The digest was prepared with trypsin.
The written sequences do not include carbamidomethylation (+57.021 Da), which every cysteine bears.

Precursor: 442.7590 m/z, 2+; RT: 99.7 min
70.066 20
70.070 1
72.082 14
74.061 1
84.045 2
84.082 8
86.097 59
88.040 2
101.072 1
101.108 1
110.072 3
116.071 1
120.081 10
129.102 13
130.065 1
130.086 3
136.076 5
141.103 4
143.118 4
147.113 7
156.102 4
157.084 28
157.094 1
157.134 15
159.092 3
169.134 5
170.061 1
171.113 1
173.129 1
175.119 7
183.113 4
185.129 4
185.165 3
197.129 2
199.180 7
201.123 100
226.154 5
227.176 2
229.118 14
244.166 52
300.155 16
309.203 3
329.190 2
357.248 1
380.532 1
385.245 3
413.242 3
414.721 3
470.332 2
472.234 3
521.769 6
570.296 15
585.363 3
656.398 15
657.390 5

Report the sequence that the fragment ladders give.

The precursor at m/z 442.7590, charge 2+, has a neutral mass of 883.503 Da.

For the y series, read from the C-terminus and start from water plus a proton (19.018):
y1 147.113: +128.095 = K
y2 244.166: +97.053 = P
y3 357.248: +113.082 = L/I
y4 470.332: +113.084 = L/I
y5 585.363: +115.031 = D
What remains between the final y ion and the whole peptide (MH+)? 299.15 = a gap, perhaps L/I + W

The b ions, taken from the N-terminus, build up from a proton (1.007):
b2 185.129: +184.122 = a gap, perhaps A + L/I
b3 300.155: +115.026 = D

Putting the steps together: [gap 184.122]DDLLPK. This is not a full sequence. Each L may be isoleucine.

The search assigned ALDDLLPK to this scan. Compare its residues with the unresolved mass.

The gap of 184.122 is AL, calculated 184.121.
Its calculated mass is 883.501 Da, and the precursor gives 883.503.

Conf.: 0.99
Annotated peaks: immonium P = 70.066 | immonium K-NH3 = 84.082 | immonium L/I = 86.097 | immonium D = 88.040 | immonium K = 101.108 | y1-H2O = 129.102 | y1-NH3 = 130.086 | y1 = 147.113 | a2 = 157.134 | b2 = 185.129 | y2-H2O = 226.154 | y2 = 244.166 | b3 = 300.155 | y3 = 357.248 | y4 = 470.332 | y5 = 585.363